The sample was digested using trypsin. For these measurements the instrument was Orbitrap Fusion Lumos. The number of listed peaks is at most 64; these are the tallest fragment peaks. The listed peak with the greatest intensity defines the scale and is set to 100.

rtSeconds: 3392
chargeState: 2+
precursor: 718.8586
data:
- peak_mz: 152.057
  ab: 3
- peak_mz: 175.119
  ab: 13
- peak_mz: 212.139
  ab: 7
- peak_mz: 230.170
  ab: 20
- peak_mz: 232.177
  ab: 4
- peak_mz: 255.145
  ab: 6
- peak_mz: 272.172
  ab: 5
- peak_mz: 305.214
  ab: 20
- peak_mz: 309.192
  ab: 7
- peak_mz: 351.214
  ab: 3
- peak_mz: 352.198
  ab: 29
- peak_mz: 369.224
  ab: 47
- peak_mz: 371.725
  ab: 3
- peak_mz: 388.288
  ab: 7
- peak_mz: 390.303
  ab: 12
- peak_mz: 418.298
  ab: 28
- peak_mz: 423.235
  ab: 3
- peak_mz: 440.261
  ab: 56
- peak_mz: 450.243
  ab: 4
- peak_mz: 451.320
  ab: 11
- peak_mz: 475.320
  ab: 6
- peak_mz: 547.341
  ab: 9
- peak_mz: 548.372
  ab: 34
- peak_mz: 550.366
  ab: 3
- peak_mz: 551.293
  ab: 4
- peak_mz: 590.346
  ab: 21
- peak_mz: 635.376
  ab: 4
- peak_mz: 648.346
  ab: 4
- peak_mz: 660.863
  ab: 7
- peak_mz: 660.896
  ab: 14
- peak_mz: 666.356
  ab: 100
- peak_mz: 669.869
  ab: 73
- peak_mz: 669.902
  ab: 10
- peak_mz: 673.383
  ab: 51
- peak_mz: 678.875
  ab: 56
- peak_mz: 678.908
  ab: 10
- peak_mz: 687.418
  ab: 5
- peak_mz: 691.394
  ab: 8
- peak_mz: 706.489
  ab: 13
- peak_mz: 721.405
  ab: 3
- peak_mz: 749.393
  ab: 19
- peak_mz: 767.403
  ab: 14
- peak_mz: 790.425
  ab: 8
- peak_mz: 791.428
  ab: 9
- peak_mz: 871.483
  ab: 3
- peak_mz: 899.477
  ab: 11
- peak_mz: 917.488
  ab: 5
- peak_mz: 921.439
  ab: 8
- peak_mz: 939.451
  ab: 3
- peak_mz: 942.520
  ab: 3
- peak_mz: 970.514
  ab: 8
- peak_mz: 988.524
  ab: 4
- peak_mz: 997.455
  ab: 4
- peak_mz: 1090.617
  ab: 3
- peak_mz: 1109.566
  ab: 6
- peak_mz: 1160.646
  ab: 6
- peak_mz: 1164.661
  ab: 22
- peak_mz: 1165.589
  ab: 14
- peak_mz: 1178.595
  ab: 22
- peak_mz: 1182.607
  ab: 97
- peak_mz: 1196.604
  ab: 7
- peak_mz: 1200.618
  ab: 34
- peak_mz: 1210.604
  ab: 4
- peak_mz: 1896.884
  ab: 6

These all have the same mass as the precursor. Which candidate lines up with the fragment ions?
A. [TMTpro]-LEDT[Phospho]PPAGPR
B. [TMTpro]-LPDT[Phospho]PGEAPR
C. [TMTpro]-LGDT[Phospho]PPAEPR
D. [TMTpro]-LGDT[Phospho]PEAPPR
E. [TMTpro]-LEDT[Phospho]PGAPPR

D, namely [TMTpro]-LGDT[Phospho]PEAPPR. The number of matched b and y ions is 4 for A, 3 for B, 6 for C, 9 for D and 7 for E.

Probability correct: 0.99
Peak labels: 175.119 = y1, 255.145 = y2-NH3, 272.172 = y2, 305.214 = intact tag, 351.214 = y3-H2O, 352.198 = y3-NH3, 369.224 = y3, 390.303 = a1, 418.298 = b1, 423.235 = y4-NH3, 440.261 = y4, 475.320 = b2, 551.293 = y5-H2O, 590.346 = b3, 648.346 = y6-H2O, 666.356 = y6, 669.869 = p-H3PO4++, 673.383 = b4-H3PO4, 749.393 = y7-H3PO4, 899.477 = b6-H3PO4, 921.439 = y9-H3PO4, 970.514 = b7-H3PO4, 997.455 = b6